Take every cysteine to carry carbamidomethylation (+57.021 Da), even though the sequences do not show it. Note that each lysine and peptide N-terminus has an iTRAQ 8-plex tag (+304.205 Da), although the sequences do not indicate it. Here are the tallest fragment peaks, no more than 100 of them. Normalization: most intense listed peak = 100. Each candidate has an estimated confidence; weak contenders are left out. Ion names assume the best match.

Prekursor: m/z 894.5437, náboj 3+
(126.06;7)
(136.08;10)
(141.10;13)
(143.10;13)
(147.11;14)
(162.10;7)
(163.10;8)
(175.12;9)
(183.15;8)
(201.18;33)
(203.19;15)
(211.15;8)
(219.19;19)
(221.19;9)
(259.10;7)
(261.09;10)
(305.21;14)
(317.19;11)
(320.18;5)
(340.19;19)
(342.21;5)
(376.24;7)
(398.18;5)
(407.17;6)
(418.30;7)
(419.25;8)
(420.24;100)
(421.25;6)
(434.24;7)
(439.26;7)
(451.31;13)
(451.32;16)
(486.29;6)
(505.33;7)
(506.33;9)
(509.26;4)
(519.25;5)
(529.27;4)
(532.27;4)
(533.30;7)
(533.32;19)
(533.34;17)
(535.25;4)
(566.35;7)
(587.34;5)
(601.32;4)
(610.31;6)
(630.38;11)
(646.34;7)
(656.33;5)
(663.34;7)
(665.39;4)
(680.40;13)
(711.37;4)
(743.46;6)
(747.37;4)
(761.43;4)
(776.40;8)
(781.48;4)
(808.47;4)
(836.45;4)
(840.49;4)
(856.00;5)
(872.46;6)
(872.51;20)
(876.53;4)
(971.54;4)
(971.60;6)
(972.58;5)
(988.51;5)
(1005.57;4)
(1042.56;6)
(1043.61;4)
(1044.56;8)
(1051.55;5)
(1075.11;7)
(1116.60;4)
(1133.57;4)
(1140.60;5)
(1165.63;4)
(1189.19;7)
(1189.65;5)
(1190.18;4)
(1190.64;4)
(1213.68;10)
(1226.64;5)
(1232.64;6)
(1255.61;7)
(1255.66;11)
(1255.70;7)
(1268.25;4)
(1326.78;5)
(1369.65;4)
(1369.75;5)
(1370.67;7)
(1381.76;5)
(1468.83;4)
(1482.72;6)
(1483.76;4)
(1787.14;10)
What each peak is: 451.32 = y(1), 566.35 = y(2), 680.40 = y(3), 1468.83 = y(7), 856.00 = y(9)++, 1075.11 = y(13)++, 420.24 = b(1), 533.32 = b(2), 630.38 = b(3), 743.46 = b(4), 872.51 = b(5), 1213.68 = b(8), 1326.78 = b(9), 505.33 = a(2), 340.19 = internal PIE, 305.21 = cleaved tag
Peptide candidates:
1. DIPIEVLELENKNDK - 0.99
Chemical formula: C98[13C]21H201N28[15N]3O37
Calculated mass: 2680.5415 Da
Explained intensity: 31%
Backbone bonds with an ion: 11 of 14
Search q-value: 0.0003
Residues whose order the peaks leave open: L7-E8, E10-K12

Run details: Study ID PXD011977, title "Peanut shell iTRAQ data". The specimen is from Arachis hypogaea. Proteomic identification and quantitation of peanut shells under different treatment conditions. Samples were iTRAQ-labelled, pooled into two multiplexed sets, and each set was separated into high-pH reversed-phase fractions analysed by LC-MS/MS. Recorded for this sample: run type: fraction series; material: shell; extract: high-pH reversed-phase peptide fraction; itraq channels: mixed treatment conditions. The digest was prepared with trypsin. The mass spectrometer was TripleTOF 5600.